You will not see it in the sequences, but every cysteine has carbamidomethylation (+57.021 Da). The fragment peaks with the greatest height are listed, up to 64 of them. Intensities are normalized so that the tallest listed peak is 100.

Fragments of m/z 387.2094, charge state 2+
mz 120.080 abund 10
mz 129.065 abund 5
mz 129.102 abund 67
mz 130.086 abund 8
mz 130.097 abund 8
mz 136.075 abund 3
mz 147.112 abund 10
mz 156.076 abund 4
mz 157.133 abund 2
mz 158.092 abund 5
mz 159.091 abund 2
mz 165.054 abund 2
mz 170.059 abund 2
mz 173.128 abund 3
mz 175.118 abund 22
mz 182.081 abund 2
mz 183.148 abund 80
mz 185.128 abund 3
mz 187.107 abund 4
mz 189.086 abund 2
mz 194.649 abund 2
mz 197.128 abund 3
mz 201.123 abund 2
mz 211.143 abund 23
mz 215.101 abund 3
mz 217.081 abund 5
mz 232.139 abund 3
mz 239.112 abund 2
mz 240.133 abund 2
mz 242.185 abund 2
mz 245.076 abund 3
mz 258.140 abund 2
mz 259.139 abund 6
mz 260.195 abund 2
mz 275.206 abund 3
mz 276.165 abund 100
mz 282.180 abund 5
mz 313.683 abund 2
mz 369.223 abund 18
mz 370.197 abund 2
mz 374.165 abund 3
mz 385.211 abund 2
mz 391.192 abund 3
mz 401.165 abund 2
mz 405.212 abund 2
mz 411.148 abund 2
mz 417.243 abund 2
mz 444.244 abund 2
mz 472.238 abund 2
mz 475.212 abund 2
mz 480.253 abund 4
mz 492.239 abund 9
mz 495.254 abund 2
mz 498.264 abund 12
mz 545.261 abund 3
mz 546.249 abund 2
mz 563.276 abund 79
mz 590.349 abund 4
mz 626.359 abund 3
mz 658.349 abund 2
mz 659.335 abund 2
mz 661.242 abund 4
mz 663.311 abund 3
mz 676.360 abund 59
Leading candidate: PLATDTR - 99%
PTMs: none | Formula: C32H56N10O12 | Theoretical neutral mass: 772.4079 Da | Mass error: -4.7 ppm | Explained intensity: 65% | Taxon: Mus musculus | Order not shown by the fragments: none
Peak assignments:
  157.133 internal LA-CO
  158.092 y1-NH3
  175.118 y1
  183.148 a2
  185.128 internal LA
  189.086 internal TD-CO
  211.143 b2
  217.081 internal TD
  259.139 y2-NH3
  276.165 y2
  282.180 b3
  374.165 y3-NH3
  391.192 y3
  475.212 y4-NH3
  492.239 y4
  545.261 y5-H2O
  546.249 y5-NH3
  563.276 y5
  658.349 y6-H2O
  659.335 y6-NH3
  676.360 y6

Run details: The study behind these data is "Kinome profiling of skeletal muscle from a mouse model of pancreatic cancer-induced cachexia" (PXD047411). Source species: Mus musculus. Protease used: trypsin. The fragmentation method was HCD, and the measurements were made on Q Exactive HF.